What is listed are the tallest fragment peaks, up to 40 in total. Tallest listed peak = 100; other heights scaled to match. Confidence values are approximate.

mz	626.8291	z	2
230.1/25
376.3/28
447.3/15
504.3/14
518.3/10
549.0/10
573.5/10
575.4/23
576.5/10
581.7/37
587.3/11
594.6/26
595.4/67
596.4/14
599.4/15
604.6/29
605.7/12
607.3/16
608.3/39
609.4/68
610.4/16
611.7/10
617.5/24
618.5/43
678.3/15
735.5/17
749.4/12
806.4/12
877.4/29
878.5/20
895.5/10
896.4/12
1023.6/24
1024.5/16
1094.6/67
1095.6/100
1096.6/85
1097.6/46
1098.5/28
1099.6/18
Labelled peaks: y1 = 376.3; y2 = 504.3; y3 = 575.4; y4 = 735.5; y5 = 806.4; b2 = 447.3; b3 = 518.3; b4 = 678.3; b5 = 749.4; b6 = 877.4; y3 isotope = 576.5; b6 isotope = 878.5
Peptide: [+229.1629]-GC[+57.0215]AC[+57.0215]AQK[+229.1629] - 99%
PTMs: a TMT 6/10/11-plex tag on the N-terminus, carbamidomethylation on C2, carbamidomethylation on C4 and a TMT 6/10/11-plex tag on K7
Chemical formula: C45[13C]8H91N13[15N]2O15S2
Mass error: -2.6 ppm
Intensity explained: 19%
Cleavages seen: 5 of 6
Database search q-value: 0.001
Protein match: HAUS augmin-like complex subunit 7 (HAUS7, Q99871)
Position in protein: 119-125
Organism: Homo sapiens
Precursor neutral mass: 1251.644 Da
Residues whose order the peaks leave open: G1-C2

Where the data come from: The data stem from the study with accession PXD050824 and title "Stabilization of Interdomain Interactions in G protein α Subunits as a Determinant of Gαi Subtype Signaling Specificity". The sample is from Homo sapiens. The peptides come from proteins digested with trypsin. Recorded with CID fragmentation (instrument: Orbitrap Fusion). MS2 resolution: low (0.5 m/z tolerance).